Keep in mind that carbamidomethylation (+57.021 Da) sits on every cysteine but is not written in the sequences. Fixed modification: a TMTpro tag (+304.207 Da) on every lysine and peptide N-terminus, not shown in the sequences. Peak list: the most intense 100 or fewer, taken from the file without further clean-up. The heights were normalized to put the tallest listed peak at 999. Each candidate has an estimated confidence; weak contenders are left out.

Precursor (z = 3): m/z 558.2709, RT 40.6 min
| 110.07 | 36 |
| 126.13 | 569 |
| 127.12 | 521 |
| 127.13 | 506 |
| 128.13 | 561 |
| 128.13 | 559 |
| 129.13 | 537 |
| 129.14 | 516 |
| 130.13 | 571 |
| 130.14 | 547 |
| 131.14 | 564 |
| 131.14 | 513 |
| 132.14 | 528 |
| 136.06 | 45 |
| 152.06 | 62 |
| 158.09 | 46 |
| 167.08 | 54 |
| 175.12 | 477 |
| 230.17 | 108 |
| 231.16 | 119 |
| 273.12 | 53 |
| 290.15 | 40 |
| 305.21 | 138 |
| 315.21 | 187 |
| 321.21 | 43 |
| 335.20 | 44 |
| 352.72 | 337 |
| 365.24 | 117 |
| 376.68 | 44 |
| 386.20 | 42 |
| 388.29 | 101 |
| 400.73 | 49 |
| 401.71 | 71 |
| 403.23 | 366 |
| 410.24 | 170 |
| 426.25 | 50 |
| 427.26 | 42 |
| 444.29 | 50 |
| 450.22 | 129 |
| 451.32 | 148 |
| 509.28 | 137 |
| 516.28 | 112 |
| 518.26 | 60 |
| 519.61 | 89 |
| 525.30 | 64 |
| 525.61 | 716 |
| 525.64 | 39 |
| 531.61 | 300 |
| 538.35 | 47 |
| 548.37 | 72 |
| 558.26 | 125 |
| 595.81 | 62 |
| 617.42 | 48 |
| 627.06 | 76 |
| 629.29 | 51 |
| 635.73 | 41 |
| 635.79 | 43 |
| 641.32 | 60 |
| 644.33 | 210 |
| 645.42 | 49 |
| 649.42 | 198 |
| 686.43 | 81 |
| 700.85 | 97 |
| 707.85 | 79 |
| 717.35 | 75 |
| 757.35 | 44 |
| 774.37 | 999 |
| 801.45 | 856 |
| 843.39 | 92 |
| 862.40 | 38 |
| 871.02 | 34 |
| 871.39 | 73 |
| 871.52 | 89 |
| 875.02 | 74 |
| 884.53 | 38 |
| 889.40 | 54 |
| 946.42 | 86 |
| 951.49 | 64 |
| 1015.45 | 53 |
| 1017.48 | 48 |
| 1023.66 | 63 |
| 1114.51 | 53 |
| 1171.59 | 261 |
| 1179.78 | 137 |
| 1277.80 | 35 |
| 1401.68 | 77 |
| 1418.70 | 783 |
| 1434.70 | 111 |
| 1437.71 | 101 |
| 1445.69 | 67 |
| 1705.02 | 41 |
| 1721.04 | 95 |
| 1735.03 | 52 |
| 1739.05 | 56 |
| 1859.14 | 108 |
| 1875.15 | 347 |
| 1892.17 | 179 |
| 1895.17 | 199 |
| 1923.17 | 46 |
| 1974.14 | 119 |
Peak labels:
126.13: tag reporter
127.12: tag reporter
127.13: tag reporter
128.13: tag reporter
128.13: tag reporter
129.13: tag reporter
129.14: tag reporter
130.13: tag reporter
130.14: tag reporter
131.14: tag reporter
131.14: tag reporter
132.14: tag reporter
158.09: y1-17
175.12: y1
231.16: b1^2
273.12: y2-17
290.15: y2
305.21: cleaved tag
315.21: b3-98^2
386.20: y3-17
403.23: y3
450.22: b5^2
518.26: y4
525.61: parent-98^3
629.29: y5-17
635.79: b9^2
686.43: b4-98
700.85: b11-98^2
717.35: y6
757.35: y7-17
774.37: y7
801.45: b5-98
871.39: y8-18
889.40: y8
946.42: y9
1015.45: y10-98
1114.51: y11-98
Match: RVS[+79.9663]GDGAQDLDR - 0.99
Calculated monoisotopic mass: 1671.7902 Da
Error: +0.4 ppm
Backbone bonds with an ion: 9 of 11
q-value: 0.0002
Organism: Mus musculus
Precursor neutral mass: 1671.791 Da
Residues the ladder does not order: V2-S3, A7-Q8

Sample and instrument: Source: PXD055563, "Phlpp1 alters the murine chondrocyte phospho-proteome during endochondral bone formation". Sample: Mus musculus. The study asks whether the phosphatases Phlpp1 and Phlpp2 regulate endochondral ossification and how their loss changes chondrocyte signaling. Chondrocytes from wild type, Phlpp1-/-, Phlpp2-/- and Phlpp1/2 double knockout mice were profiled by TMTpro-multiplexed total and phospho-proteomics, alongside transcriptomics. Sample conditions: material: chondrocytes; extract: phosphopeptide enriched (Fe-NTA); fraction: 04. Digest: trypsin. Source instrument: Orbitrap Fusion Lumos.